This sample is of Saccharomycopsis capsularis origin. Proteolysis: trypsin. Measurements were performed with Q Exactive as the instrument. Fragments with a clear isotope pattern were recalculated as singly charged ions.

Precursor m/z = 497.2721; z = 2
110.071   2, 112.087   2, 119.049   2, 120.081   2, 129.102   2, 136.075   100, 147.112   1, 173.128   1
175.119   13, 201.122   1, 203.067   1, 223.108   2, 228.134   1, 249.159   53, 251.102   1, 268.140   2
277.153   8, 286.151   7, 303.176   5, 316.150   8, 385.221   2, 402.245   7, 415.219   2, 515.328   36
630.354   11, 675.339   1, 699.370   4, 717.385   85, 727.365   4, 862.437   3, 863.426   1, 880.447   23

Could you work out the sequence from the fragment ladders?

The precursor has m/z 497.2721 and charge 2+, which gives a neutral mass of 992.530 Da.

y series from the C-terminal end, starting value H2O + H+ (19.018):
y1 175.119: +156.101 = R
y2 303.176: +128.057 = Q
y3 402.245: +99.069 = V
y4 515.328: +113.083 = L/I
y5 630.354: +115.026 = D
y6 717.385: +87.031 = S
y7 880.447: +163.062 = Y
Between the last y ion and the whole peptide (MH+): 113.09 = L/I

The matching peptide is LYSDLVQR; 992.529 Da is its calculated mass. The masses do not tell L from I, so that choice is not read from the ladders.

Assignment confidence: 99%
Annotation:
- immonium Y, 136.08
- y6, 717.39
- a2, 249.16
- y4, 515.33
- y7, 880.45
- y1, 175.12
- y5, 630.35
- SDL internal, 316.15
- b2, 277.15
- y2-17, 286.15
- y3, 402.25
- y2, 303.18
- y6-18, 699.37
- y7-18, 862.44
- y3-17, 385.22
- SDLV internal, 415.22
- YS-28 internal, 223.11
- immonium R-17, 112.09
- y7-17, 863.43
- YS internal, 251.10
- VQ internal, 228.13
- SD internal, 203.07